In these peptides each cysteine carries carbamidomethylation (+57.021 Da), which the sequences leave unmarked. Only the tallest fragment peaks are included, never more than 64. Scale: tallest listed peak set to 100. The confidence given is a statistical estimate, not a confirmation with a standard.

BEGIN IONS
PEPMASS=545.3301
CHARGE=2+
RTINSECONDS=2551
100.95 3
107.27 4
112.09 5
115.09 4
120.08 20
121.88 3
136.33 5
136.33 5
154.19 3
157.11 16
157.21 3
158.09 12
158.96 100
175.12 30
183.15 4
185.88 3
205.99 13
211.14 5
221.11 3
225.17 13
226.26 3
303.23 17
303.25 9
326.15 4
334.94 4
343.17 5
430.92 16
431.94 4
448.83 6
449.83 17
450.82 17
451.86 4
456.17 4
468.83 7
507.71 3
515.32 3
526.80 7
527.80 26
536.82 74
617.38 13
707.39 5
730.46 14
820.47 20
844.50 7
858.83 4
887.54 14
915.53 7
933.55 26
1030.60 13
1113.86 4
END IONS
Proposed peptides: {"RLLSFINAR": "99%"}
Modified residues: none | Cleavages seen: 7 of 8 | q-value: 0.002 | Protein: Small ribosomal subunit protein uS15 (rpsO, P72866) | Residues: 65-73 | Neutral mass: 1088.646 Da | Stretches of unproven order: S4-F5
Annotation: 536.82 -> parent-NH3++, 175.12 -> y1, 933.55 -> y8, 820.47 -> y7, 120.08 -> imm(F), 157.11 -> y1-H2O, 887.54 -> a8, 730.46 -> b6, 617.38 -> b5, 158.09 -> y1-NH3, 844.50 -> b7, 915.53 -> b8, 112.09 -> imm(R-NH3), 343.17 -> y3-NH3, 707.39 -> y6

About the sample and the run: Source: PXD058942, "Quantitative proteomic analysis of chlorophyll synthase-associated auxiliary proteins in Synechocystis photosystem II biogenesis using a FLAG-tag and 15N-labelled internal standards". Origin (species): Synechocystis sp. PCC 6803. The sample: strain: FLAG-ChlG/ΔchlG/ΔhliC; genotype: FLAG-tagged ChlG, chlG deletion, hliC knockout; material: thylakoid membranes; treatment: high light (300 µmol photons m-2 s-1); time: 2 h high light; medium: BG11; extract: anti-FLAG pulldown of FLAG-ChlG complexes. The proteins were cleaved with trypsin. Spectrometer: Q Exactive HF.